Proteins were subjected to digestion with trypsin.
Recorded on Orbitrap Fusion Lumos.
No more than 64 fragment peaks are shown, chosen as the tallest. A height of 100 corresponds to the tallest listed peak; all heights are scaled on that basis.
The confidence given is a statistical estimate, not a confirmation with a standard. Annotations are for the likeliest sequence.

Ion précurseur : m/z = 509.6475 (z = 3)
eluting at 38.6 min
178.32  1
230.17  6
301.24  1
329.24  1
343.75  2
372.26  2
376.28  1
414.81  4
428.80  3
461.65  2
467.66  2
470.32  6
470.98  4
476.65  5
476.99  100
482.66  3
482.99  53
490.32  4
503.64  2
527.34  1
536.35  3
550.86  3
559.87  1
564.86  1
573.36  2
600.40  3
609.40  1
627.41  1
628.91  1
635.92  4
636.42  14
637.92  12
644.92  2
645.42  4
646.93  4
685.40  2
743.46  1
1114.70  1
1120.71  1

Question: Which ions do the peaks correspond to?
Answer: 376.28 = y1 +K(+229.16), 490.32 = y2 +N, 329.24 = b1 +(+229.16)-V, 343.75 = b2^2+ +K(+229.16), 372.26 = b3^2+ +G, 428.80 = b4^2+ +L, 573.36 = y3-98, 743.46 = y5-98, 550.86 = y6-98^2+, 470.32 = b5-98^2+, 527.34 = b6-98^2+, 301.24 = a1, 476.99 = precursor-98^3+, 503.64 = precursor-18^3+, 230.17 = intact tag

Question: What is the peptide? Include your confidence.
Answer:
- (+229.16)-VK(+229.16)GLT(+79.97)NK(+229.16) (very high, 99%)

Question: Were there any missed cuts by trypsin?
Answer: Cleavage was missed after K2, for a total of 1.

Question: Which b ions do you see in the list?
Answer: b1, b2, b3 and b4.

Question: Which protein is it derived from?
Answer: Titin (Ttn, A2ASS6), residues 15733 to 15739.

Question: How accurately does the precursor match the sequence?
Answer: The theoretical value, m/z 509.6473, yields a relative error of +0.3 ppm.